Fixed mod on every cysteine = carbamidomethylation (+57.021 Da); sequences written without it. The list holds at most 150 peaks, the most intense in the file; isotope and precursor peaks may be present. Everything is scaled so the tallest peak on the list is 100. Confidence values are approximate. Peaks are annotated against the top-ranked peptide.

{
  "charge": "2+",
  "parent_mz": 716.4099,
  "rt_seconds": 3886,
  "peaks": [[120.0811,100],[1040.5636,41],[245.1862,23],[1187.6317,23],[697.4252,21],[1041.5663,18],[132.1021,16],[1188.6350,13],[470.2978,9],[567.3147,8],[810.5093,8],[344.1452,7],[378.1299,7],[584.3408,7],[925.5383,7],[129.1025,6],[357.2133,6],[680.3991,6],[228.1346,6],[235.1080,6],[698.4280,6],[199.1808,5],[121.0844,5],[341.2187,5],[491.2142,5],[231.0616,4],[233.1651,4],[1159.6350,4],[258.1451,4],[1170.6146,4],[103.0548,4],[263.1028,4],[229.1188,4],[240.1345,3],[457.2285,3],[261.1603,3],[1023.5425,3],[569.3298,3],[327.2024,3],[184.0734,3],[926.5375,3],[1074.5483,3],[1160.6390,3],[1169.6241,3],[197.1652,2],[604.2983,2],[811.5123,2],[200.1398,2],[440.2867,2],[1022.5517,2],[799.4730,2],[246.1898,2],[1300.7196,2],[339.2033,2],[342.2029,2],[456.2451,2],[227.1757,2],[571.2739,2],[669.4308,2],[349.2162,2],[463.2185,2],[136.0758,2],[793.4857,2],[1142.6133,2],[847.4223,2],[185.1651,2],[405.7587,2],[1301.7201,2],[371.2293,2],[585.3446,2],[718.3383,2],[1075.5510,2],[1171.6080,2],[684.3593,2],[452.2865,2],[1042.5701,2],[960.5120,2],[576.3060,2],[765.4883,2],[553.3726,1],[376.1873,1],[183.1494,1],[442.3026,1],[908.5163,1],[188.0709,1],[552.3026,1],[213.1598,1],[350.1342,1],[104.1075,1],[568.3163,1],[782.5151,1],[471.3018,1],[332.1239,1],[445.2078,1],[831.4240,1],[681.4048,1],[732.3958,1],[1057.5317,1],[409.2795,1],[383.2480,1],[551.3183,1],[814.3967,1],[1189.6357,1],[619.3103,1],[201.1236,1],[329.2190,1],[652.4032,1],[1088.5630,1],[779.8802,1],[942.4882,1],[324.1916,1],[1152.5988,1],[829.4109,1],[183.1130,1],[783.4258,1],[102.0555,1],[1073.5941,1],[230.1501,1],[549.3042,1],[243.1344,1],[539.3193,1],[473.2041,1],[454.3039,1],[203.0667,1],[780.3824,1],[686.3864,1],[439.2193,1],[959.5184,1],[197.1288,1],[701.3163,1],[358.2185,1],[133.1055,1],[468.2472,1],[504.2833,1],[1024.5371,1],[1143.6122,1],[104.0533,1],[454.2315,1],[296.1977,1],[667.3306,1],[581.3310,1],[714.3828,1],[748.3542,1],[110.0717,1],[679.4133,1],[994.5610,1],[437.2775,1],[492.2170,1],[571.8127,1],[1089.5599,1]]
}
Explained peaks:
132.10	y1
245.19	y2
258.15	b2
357.21	b3
470.30	b4
584.34	b5
697.43	b6
349.22	b6²⁺
810.51	b7
405.76	b7²⁺
925.54	b8
1040.56	b9
1187.63	b10
1300.72	b11
227.18	y2-H2O
604.30	y5-H2O
240.13	b2-H2O
339.20	b3-H2O
452.29	b4-H2O
567.31	b5-NH3
679.41	b6-H2O
680.40	b6-NH3
793.49	b7-NH3
908.52	b8-NH3
1022.55	b9-H2O
1023.54	b9-NH3
1169.62	b10-H2O
1170.61	b10-NH3
230.15	a2
329.22	a3
442.30	a4
669.43	a6
782.52	a7
1159.64	a10
185.17	VL-CO internal
200.14	LN-CO internal
201.12	EV-CO internal
203.07	DD-CO internal
213.16	VL internal
228.13	LN internal
229.12	EV internal
231.06	DD internal
233.17	FL-CO internal
235.11	DF-CO internal
261.16	FL internal
263.10	DF internal
324.19	EVL-H2O internal
327.20	VLN internal
341.22	LNL internal
342.20	EVL internal
344.15	LDD internal
376.19	DFL internal
378.13	DDF internal
440.29	VLNL internal
454.30	LNLL internal
456.25	EVLN internal
457.23	LLDD internal
491.21	LDDF internal
102.06	imm. E
120.08	imm. F
121.08	imm. F+i
133.11	y1+i
246.19	y2+i
358.22	b3+i
471.30	b4+i
492.22	LDDF internal+i
568.32	b5-NH3+i
585.34	b5+i
681.40	b6-NH3+i
698.43	b6+i
811.51	b7+i
926.54	b8+i
1024.54	b9-NH3+i
1041.57	b9+i
1042.57	b9+2i
1160.64	a10+i
1171.61	b10-NH3+i
1188.64	b10+i
1189.64	b10+2i
1301.72	b11+i
Suggested sequence: KEVLNLLDDFLI
Probability correct: 0.99
Not ruled out: none found
Modified residues: none
Monoisotopic mass: 1430.8021 Da
Backbone bonds with an ion: 10 of 11
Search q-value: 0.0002
Species: Macrostomum lignano
Order not shown by the fragments: K1-E2

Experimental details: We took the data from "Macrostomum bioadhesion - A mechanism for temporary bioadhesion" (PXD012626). Derived from Macrostomum lignano. Experimental condition: strain: DV1; material: tail tissue; extract: deglycosylated. Proteins were cut into peptides with Lys-N. Data were collected with HCD fragmentation on Q Exactive.